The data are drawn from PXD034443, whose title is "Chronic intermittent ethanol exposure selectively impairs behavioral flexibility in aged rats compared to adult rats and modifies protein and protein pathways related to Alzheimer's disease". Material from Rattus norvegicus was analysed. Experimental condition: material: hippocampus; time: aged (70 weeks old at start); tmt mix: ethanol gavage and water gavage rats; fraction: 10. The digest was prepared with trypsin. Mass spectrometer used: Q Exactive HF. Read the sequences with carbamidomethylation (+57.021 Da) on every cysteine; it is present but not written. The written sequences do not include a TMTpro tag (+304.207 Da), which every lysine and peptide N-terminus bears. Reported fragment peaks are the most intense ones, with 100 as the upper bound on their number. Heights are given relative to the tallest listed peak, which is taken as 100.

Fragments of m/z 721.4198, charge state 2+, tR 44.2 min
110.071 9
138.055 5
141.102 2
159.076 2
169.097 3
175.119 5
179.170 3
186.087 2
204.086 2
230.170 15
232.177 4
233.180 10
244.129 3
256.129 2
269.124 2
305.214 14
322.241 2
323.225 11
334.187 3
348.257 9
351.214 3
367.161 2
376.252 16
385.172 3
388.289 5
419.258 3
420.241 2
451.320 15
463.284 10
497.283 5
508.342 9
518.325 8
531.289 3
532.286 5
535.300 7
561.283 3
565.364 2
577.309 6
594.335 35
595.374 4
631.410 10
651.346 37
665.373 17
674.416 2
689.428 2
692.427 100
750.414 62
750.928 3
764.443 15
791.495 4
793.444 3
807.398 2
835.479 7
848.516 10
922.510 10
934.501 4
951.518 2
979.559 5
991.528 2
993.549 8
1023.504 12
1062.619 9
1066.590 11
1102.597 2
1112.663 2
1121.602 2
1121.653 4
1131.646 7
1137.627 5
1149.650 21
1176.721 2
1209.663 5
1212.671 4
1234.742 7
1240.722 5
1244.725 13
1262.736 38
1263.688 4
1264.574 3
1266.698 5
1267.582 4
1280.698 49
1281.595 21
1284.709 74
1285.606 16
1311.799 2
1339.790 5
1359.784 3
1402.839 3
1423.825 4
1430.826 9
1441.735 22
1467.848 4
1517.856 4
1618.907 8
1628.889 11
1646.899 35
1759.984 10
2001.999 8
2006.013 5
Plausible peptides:
1. ASMGVPSGK, 0.99
Formula: C50[13C]14H110N12[15N]4O18S
Theoretical neutral mass: 1440.8256 Da
Precursor error: -0.4 ppm
Matched intensity: 31%
Bond coverage: 8 of 8
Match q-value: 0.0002
Residues the ladder does not order: none
Explained peaks: y1 at 451.320, y2 at 508.342, y3 at 595.374, y4 at 692.427, y5 at 791.495, y6 at 848.516, y7 at 979.559, y8 at 1066.590, b1 at 376.252, b2 at 463.284, b4 at 651.346, b5 at 750.414, b7 at 934.501, b8 at 991.528, y4-H2O at 674.416, a1 at 348.257, cleaved tag at 305.214